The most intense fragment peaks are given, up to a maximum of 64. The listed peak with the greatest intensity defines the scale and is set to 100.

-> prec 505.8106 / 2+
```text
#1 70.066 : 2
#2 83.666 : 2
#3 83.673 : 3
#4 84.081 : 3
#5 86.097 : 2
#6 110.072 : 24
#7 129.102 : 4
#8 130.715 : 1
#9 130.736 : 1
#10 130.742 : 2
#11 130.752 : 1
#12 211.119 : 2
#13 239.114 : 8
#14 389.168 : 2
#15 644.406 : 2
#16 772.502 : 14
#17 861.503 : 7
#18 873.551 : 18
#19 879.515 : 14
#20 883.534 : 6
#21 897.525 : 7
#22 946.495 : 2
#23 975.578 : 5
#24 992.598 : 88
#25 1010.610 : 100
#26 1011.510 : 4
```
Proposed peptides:
1. HTKERVKL (confidence 99%)
Chemical formula: C44H79N15O12
Monoisotopic mass: 1009.6033 Da
Matched intensity: 60%
Backbone bonds with an ion: 4 of 7
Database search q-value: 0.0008
Organism: Homo sapiens
Order not shown by the fragments: E4-K7
What each peak is:
| m/z | ion |
|---|---|
| 644.406 | y5 |
| 772.502 | y6 |
| 873.551 | y7 |
| 239.114 | b2 |
| 879.515 | b7 |
| 861.503 | b7-H2O |
| 211.119 | a2 |
| 1010.610 | p |
| 84.081 | imm. K-NH3 |
| 86.097 | imm. L/I |
| 110.072 | imm. H |

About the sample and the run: Source species: Homo sapiens. Experimental condition: material: lung tumor tissue; clinical group: non-small cell lung carcinoma; extract: MHC class I immunoprecipitation (W6/32), eluted peptides. The peptides were measured without protease digestion. Instrument = orbitrap.